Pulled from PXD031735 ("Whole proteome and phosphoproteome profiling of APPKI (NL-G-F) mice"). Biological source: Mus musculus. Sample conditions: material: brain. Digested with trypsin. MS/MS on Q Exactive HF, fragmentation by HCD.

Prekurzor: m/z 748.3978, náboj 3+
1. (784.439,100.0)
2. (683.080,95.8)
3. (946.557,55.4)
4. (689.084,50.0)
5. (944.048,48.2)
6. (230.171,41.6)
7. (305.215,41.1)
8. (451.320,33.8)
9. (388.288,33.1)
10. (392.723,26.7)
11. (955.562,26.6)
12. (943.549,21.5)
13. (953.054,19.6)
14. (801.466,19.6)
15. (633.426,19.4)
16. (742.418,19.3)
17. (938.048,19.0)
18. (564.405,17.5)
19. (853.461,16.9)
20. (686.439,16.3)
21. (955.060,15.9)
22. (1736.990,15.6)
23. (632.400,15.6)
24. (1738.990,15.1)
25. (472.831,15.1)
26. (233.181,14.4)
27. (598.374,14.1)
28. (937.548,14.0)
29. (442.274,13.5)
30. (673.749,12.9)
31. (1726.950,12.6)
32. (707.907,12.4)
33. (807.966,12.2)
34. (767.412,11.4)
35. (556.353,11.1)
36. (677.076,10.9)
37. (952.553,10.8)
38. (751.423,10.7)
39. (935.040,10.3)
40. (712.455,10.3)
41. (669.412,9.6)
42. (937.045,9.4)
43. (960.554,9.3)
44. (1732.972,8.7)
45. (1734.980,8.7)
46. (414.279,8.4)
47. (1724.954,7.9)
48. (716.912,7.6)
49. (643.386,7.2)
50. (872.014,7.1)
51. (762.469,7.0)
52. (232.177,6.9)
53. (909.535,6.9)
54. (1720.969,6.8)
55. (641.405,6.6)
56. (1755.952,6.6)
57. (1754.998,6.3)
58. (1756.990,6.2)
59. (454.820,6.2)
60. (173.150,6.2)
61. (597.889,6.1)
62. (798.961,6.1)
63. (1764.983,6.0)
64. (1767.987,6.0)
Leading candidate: [TMTpro]-HRADS[Phospho]K[TMTpro]ES[Phospho]LK[TMTpro], probability 99%
Modified residues: a TMTpro tag on the N-terminus, phosphorylation on S5, a TMTpro tag on K6, phosphorylation on S8 and a TMTpro tag on K10
Formula: C72[13C]21H160N20[15N]6O32P2
Explained intensity: 30%
Bonds covered: 6 of 9
Protein: Microtubule-associated protein 1A (Map1a, Q9QYR6)
Species: Mus musculus
Assignments:
- 784.439: b4+
- 305.215: intact tag
- 451.320: y1+
- 392.723: b4++
- 633.426: y3-H3PO4+
- 564.405: y2+
- 853.461: b5-H3PO4+
- 598.374: b2+
- 442.274: b1+
- 707.907: b7-H3PO4++
- 767.412: b4-NH3+
- 669.412: b3+
- 414.279: a1+
- 643.386: b6-H3PO4++
- 762.469: y4-H3PO4+
- 597.889: y5-H3PO4++